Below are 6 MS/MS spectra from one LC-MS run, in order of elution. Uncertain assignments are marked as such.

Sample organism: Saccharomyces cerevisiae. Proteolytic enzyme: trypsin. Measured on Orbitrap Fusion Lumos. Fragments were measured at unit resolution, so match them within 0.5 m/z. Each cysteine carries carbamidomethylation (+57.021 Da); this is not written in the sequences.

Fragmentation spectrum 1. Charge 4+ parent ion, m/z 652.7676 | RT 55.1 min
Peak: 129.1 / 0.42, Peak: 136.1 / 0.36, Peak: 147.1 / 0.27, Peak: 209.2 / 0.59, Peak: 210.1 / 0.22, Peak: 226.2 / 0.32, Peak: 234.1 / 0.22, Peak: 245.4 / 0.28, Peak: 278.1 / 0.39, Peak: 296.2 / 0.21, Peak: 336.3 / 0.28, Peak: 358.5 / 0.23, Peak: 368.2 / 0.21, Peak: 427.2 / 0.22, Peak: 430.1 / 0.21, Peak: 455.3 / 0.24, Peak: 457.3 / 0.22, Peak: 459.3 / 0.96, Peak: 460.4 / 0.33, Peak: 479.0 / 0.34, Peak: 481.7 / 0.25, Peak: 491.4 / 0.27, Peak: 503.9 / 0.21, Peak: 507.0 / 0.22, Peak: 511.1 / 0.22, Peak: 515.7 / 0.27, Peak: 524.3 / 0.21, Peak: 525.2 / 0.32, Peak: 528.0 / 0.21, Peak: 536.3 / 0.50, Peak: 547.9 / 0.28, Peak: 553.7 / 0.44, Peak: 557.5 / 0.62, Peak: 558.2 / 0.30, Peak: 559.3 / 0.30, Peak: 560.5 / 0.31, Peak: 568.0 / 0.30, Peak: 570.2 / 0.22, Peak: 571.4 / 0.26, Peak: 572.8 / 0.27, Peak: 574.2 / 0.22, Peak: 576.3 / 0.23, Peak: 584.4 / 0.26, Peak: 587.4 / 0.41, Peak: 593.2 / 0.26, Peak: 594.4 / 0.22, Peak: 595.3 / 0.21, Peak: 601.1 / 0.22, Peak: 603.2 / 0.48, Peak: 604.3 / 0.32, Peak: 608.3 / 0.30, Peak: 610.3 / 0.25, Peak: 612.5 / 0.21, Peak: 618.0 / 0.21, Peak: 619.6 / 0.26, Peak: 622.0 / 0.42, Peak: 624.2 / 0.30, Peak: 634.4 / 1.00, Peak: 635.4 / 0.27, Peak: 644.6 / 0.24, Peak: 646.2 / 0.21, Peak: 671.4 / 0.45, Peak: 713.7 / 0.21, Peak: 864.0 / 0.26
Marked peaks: {"y1-H2O+": 129.1, "y1+": 147.1, "b2+": 209.2, "y2+": 234.1, "b3-H3PO4+": 278.1, "y6++": 336.3, "y4+": 459.3, "y4+ M+1": 460.4, "b14+++": 557.5, "y14+++": 560.5, "y5+": 574.2, "b10++": 587.4, "b5+": 601.1, "y6+": 671.4, "b12++": 713.7}
Putative peptide: AHS(+79.97)PQTDLKDDHDEST(+79.97)PDPQSK, about even / AHS(+79.97)PQTDLKDDHDES(+79.97)TPDPQSK, less likely / AHSPQT(+79.97)DLKDDHDEST(+79.97)PDPQSK, less likely / AHS(+79.97)PQT(+79.97)DLKDDHDESTPDPQSK, less likely
Same sequence; the site is what is uncertain.
Source protein: Nucleoporin NUP100/NSP100 (NUP100, Q02629); Residues: 761-782; Organism: Saccharomyces cerevisiae

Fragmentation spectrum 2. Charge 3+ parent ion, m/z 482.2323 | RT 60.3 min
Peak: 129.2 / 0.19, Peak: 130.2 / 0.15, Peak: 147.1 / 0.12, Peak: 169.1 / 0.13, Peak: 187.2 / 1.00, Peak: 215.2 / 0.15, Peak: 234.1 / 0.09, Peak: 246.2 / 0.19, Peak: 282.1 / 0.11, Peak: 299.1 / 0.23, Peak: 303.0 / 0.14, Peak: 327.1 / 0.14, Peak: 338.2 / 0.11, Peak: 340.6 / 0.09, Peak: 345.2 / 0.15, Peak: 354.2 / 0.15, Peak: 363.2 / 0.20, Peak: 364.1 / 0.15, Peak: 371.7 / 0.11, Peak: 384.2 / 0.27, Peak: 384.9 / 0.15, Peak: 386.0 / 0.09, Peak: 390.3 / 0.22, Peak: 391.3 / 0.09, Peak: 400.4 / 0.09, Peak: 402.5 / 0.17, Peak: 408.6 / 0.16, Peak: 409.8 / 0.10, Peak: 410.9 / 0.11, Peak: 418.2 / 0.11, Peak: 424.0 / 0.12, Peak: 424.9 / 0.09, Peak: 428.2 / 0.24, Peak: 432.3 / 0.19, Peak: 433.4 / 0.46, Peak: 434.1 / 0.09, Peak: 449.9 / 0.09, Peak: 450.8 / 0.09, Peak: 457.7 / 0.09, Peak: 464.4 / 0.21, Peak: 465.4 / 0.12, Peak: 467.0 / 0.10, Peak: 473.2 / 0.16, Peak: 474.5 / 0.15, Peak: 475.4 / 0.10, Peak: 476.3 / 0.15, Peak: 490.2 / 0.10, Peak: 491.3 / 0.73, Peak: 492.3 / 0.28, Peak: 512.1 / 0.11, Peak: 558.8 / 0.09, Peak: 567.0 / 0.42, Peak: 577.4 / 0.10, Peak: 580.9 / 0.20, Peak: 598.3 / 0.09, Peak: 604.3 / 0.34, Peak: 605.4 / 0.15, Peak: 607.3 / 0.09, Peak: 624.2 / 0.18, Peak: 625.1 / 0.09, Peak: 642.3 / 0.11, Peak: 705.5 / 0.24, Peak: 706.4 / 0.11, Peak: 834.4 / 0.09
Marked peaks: {"y1+": 147.1, "a2+": 187.2, "b2+": 215.2, "a3+": 354.2, "y3+": 390.3, "prec-H3PO4+++": 449.9, "y4+": 491.3, "y4+ M+1": 492.3, "y10-H3PO4++": 567.0, "y5+": 604.3, "y5+ M+1": 605.4, "y6+": 705.5, "y6+ M+1": 706.4}
Putative peptide: TLS(+79.97)DNETITSRK, highly likely
Chemical formula: C55H98N17O26P; Calculated monoisotopic mass: 1443.6607 Da; Cleavages seen: 6 of 11; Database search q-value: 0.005; Source protein: Arrestin-related trafficking adapter 3 (ALY2, P47029); Residues: 153-164; Organism: Saccharomyces cerevisiae; Order not shown by the fragments: T1-L2, S3-E6, S10-R11

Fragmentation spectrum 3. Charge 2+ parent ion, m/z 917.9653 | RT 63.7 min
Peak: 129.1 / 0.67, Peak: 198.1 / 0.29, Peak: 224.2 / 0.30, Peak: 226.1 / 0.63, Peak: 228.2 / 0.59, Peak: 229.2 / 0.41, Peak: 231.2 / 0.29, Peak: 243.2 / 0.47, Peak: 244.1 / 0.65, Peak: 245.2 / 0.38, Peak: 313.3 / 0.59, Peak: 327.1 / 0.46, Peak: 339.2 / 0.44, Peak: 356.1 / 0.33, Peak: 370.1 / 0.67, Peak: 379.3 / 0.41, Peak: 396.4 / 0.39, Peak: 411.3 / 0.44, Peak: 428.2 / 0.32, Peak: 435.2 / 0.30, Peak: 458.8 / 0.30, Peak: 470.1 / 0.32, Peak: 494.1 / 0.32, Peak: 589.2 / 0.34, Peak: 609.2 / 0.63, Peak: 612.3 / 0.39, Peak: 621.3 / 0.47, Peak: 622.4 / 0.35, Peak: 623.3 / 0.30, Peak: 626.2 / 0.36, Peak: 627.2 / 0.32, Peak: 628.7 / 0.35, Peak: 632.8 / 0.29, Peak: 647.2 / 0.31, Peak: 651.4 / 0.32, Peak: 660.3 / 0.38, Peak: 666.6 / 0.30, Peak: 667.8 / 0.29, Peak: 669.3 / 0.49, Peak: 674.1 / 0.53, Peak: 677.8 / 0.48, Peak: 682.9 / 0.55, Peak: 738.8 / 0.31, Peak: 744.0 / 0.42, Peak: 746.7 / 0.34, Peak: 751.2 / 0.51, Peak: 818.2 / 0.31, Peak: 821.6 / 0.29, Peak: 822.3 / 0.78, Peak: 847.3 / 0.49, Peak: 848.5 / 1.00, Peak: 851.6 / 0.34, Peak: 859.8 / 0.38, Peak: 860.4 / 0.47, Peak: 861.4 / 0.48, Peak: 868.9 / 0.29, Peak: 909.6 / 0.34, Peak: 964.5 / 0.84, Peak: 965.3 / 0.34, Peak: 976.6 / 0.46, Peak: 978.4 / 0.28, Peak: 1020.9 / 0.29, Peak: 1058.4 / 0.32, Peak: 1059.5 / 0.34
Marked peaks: {"y1-H2O+": 129.1, "b2+": 228.2, "y2+": 244.1, "y3-H3PO4+": 313.3, "b3-NH3+": 339.2, "b3+": 356.1, "y3+": 411.3, "b4+": 470.1, "y5+": 626.2, "y15++": 861.4, "prec-H3PO4++": 868.9, "y8+": 964.5, "y8+ M+1": 965.3}
Putative peptide: LNQNSSVKPQINTS(+79.97)PK, highly likely
Chemical formula: C74H128N23O29P; Calculated monoisotopic mass: 1833.8986 Da; Cleavages seen: 8 of 15; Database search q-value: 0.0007; Source protein: Nuclear mRNA export protein SAC3 (SAC3, P46674); Residues: 587-602; Organism: Saccharomyces cerevisiae; Order not shown by the fragments: S5-K8, P9-I11, N12-T13, P15-K16

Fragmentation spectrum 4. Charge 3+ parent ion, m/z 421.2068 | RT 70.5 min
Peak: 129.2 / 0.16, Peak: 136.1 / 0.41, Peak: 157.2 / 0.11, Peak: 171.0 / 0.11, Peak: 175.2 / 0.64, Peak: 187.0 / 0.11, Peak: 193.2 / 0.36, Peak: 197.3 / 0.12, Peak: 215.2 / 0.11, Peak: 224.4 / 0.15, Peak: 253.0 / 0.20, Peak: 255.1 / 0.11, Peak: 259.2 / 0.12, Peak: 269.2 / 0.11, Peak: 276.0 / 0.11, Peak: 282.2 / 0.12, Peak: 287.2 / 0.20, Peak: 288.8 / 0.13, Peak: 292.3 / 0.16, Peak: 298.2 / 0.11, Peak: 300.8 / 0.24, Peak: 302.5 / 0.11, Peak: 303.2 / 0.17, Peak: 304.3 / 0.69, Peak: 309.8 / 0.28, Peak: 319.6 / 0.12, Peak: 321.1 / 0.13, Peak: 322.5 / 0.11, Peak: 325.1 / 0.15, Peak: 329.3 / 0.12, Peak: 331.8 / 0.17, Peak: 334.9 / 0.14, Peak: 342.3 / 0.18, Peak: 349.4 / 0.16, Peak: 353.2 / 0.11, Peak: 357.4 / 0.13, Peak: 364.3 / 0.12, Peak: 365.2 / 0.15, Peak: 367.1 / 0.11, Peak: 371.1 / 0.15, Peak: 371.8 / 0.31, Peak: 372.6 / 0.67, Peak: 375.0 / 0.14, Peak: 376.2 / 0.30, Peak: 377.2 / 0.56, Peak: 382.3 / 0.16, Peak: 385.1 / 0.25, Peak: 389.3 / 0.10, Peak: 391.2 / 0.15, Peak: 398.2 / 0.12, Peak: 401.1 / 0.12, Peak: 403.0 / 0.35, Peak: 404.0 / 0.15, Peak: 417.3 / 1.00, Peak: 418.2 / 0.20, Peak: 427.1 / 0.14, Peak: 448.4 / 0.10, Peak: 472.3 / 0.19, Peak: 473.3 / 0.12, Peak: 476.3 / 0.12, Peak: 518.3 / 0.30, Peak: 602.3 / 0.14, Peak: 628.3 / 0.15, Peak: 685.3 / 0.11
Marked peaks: {"immonium Y": 136.1, "y1-H2O+": 157.2, "y1+": 175.2, "a2+": 193.2, "y2-NH3+": 287.2, "y2+": 304.3, "b6++": 372.6, "b3+": 377.2, "y3+": 417.3, "y3+ M+1": 418.2, "b4+": 476.3, "y4+": 518.3}
Putative peptide: GYRVS(+79.97)TTLER, about even / GYRVST(+79.97)TLER, less likely
Same sequence; the site is what is uncertain.
Source protein: Phospholipid-transporting ATPase DNF2 (DNF2, Q12675); Residues: 1528-1537; Organism: Saccharomyces cerevisiae

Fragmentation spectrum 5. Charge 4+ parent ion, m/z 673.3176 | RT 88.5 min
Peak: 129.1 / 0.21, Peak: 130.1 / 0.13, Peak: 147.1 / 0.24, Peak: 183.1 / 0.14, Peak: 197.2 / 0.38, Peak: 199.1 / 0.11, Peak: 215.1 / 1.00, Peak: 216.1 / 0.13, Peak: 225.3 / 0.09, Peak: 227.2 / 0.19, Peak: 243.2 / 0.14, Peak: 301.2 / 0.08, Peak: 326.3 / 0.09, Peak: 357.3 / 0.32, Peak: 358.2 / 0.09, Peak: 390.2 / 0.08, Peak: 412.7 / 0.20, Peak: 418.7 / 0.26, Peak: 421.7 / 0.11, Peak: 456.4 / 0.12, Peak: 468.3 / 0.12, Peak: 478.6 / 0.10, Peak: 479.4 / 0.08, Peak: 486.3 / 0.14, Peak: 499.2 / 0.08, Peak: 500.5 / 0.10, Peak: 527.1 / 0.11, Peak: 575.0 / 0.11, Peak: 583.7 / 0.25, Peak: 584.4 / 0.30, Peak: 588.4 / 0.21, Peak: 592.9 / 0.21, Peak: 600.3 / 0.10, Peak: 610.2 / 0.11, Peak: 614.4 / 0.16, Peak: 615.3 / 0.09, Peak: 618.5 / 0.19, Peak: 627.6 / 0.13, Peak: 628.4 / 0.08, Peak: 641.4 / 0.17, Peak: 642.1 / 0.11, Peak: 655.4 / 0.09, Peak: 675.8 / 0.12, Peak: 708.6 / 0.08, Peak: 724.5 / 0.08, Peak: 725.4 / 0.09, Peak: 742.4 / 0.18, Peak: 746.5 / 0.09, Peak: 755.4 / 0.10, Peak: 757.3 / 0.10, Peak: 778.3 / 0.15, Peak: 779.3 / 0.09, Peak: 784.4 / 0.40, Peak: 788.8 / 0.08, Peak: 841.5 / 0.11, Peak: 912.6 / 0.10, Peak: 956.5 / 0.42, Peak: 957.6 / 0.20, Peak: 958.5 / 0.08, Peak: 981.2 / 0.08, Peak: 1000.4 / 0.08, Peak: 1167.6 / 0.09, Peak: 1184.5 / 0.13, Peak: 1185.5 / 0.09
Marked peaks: {"y1-H2O+": 129.1, "y1+": 147.1, "a2+": 215.1, "b2+": 243.2, "y3+": 357.3, "y3+ M+1": 358.2, "y4-H2O+": 468.3, "y4+": 486.3, "y5+": 614.4, "y11-H3PO4++": 618.5, "y6-H2O+": 724.5, "y6+": 742.4, "y19+++": 784.4, "y7+": 841.5, "y16-H3PO4++": 912.6, "y8+": 956.5, "y8+ M+1": 957.6, "y17-H3PO4++": 981.2}
Putative peptide: ELPEYHTEENDS(+79.97)PIDVQKEPIK, highly likely / ELPEYHT(+79.97)EENDSPIDVQKEPIK, less likely
Same sequence; the site is what is uncertain.
Chemical formula: C114H177N28O45P; Calculated monoisotopic mass: 2689.2160 Da; Cleavages seen: 9 of 21; Source protein: Chromatin modification-related protein EAF7 (EAF7, P53911); Residues: 189-210; Organism: Saccharomyces cerevisiae; Order not shown by the fragments: E1-L2, E4-I14, P20-I21

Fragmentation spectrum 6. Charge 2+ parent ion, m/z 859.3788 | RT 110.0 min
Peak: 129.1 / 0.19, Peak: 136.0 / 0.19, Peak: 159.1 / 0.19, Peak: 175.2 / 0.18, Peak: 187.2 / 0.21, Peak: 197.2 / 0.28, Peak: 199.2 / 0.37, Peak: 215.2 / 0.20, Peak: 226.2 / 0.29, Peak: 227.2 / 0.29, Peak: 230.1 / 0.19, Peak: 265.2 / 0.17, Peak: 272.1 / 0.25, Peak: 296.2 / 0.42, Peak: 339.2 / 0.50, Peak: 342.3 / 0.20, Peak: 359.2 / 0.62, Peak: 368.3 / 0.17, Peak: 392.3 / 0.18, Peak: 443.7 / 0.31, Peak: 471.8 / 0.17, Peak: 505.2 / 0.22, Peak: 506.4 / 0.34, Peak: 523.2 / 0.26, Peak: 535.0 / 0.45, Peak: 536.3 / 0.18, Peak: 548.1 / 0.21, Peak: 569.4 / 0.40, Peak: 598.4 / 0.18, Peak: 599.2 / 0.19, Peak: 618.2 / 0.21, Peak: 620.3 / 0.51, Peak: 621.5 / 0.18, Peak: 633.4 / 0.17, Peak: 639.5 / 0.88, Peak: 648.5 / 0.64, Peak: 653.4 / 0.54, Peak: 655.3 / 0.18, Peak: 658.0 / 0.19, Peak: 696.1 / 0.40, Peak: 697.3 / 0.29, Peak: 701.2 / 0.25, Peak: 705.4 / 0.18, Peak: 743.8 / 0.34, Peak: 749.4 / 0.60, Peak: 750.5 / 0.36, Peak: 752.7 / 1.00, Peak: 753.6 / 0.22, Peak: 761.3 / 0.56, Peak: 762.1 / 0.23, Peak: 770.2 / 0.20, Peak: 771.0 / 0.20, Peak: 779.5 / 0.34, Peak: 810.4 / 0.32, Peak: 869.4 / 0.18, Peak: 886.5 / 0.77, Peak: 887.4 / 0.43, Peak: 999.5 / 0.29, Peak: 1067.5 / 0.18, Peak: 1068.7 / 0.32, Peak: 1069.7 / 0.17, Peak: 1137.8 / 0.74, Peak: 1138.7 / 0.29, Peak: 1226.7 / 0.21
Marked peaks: {"y1+": 175.2, "a2+": 199.2, "b2+": 227.2, "b3-H2O+": 296.2, "y3-NH3+": 342.3, "y3+": 359.2, "y7++": 443.7, "y4+": 506.4, "y9-H3PO4++": 535.0, "y5+": 620.3, "y5+ M+1": 621.5, "y6+": 749.4, "y6+ M+1": 750.5, "prec-H3PO4++": 810.4, "y7-NH3+": 869.4, "y7+": 886.5, "y7+ M+1": 887.4, "y8+": 999.5, "y9-H3PO4+": 1068.7, "y9-H3PO4+ M+1": 1069.7}
Putative peptide: ILSAS(+79.97)S(+79.97)IHENFPSR, about even / ILS(+79.97)ASS(+79.97)IHENFPSR, less likely / ILS(+79.97)AS(+79.97)SIHENFPSR, less likely
Same sequence; the site is what is uncertain.
Source protein: Protein NSG2 (NSG2, P53898); Residues: 88-101; Organism: Saccharomyces cerevisiae